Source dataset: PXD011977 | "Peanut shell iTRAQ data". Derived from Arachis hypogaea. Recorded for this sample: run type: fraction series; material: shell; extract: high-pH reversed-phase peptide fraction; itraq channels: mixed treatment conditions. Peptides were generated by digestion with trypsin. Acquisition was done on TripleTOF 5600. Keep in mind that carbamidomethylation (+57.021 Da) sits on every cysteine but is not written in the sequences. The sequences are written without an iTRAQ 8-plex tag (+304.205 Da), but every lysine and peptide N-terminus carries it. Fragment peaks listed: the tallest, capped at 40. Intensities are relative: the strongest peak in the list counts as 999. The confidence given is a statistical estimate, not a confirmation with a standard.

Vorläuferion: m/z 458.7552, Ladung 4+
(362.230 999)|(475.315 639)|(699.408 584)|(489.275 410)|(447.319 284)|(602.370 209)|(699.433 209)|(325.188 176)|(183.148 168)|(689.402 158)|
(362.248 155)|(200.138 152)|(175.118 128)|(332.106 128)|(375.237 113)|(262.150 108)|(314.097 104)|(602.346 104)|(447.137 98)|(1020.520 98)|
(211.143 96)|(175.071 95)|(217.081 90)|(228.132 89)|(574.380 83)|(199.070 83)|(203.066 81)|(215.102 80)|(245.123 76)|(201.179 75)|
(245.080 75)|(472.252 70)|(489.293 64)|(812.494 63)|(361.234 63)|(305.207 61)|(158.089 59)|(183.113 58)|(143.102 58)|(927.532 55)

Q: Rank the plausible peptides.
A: GIVDSEDLPLNISR
Posterior probability: 99%
Other candidates: none in contention

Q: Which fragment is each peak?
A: [(158.089, "y1-NH3"), (175.071, "int. DS-CO"), (175.118, "y1"), (183.148, "int. LP-CO"), (199.070, "int. SE-H2O"), (200.138, "int. LN-CO"), (203.066, "int. DS"), (211.143, "int. LP"), (215.102, "int. VD"), (217.081, "int. SE"), (228.132, "int. LN"), (245.123, "y2-NH3"), (262.150, "y2"), (314.097, "int. DSE-H2O"), (325.188, "int. PLN"), (332.106, "int. DSE"), (362.230, "b1"), (375.237, "y3"), (447.319, "a2"), (472.252, "y4-NH3"), (475.315, "b2"), (489.275, "y4"), (574.380, "b3"), (602.370, "y5"), (689.402, "b4"), (699.408, "y6"), (812.494, "y7"), (927.532, "y8"), (1020.520, "b7")]

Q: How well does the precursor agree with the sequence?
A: theoretical_mz=458.7571; error=-4.2 ppm.

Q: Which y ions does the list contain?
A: y1, y2, y3, y4, y5, y6, y7 and y8.

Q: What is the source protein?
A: Histidine kinase/HSP90-like ATPase domain-containing protein (Ahy_A07g031110, A0A445C2X2), residues 358 to 371 (shared; other genes: 2).

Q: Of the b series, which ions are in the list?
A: b1, b2, b3, b4 and b7.